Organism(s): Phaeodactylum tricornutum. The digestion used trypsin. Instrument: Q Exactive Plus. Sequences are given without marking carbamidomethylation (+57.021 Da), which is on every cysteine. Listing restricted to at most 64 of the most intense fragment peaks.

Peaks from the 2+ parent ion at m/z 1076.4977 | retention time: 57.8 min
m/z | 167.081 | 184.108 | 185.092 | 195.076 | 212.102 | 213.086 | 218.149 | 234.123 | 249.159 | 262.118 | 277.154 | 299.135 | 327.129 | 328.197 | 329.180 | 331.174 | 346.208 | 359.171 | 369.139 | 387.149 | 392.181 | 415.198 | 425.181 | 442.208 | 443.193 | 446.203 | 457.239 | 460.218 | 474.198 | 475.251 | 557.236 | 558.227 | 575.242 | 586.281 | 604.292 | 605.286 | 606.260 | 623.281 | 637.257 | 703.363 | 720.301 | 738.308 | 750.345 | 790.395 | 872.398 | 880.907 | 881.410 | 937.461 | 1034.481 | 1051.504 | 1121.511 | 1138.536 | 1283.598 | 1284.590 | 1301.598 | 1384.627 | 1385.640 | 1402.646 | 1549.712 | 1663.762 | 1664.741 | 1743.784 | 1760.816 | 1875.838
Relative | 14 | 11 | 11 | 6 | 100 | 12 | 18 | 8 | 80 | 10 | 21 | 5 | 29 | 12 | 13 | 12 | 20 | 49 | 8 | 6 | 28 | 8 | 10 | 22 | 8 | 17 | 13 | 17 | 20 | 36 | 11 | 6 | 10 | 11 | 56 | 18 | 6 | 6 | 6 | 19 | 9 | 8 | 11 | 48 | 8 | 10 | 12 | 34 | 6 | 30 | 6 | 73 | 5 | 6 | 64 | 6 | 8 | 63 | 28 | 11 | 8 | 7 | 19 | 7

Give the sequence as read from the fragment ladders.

Neutral mass 2150.981 Da (precursor m/z 1076.4977, 2+).

Start at 19.018 (water plus a proton) and follow the y series from the C-terminus:
y2 218.149: +199.131 = possibly A + K
y3 346.208: +128.059 = Q
y4 475.251: +129.043 = E
y5 604.292: +129.041 = E
y6 703.363: +99.071 = V
y7 790.395: +87.032 = S
y8 937.461: +147.066 = F
y9 1051.504: +114.043 = N
y10 1138.536: +87.032 = S
y11 1301.598: +163.062 = Y
y12 1402.646: +101.048 = T
y13 1549.712: +147.066 = F
y14 1663.762: +114.050 = N
y15 1760.816: +97.054 = P
y16 1875.838: +115.022 = D
How far from the last y ion to MH+? 276.15 = possibly L/I + Y

b ladder as read from the N-terminus, with a proton (1.007) as the base:
b2 277.154: +276.147 = possibly L/I + Y
b3 392.181: +115.027 = D
b 750.345: +358.164 = a gap that this step does not resolve

From these steps alone: [gap 276.147]DPNFTYSNFSVEEQ[gap 199.131].

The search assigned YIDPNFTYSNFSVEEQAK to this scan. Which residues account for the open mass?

- YI: calculated 276.147, observed 276.147
- AK: calculated 199.132, observed 199.131
The peptide's calculated mass is 2150.980 Da.

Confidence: firm, 99%
Peak labels:
ion	m/z
int(PN-CO)	184.108
int(DP-CO)	185.092
int(PN)	212.102
int(DP)	213.086
y2	218.149
int(NF-CO)	234.123
a2	249.159
int(NF)	262.118
b2	277.154
int(DPN)	327.129
y3-H2O	328.197
y3-NH3	329.180
y3	346.208
int(PNF)	359.171
int(EEQ-H2O)	369.139
int(EEQ)	387.149
b3	392.181
y4-H2O	457.239
int(PNFT)	460.218
int(DPNF)	474.198
y4	475.251
y5-H2O	586.281
y5	604.292
int(PNFTY)	623.281
y6	703.363
b6	750.345
y7	790.395
y15-NH3²⁺	872.398
y15²⁺	880.907
y15²⁺+i	881.410
y8	937.461
y9-NH3	1034.481
y9	1051.504
y10-NH3	1121.511
y10	1138.536
y11-H2O	1283.598
y11-H2O+i	1284.590
y11	1301.598
y12-H2O	1384.627
y12-H2O+i	1385.640
y12	1402.646
y13	1549.712
y14	1663.762
y15-NH3	1743.784
y15	1760.816
y16	1875.838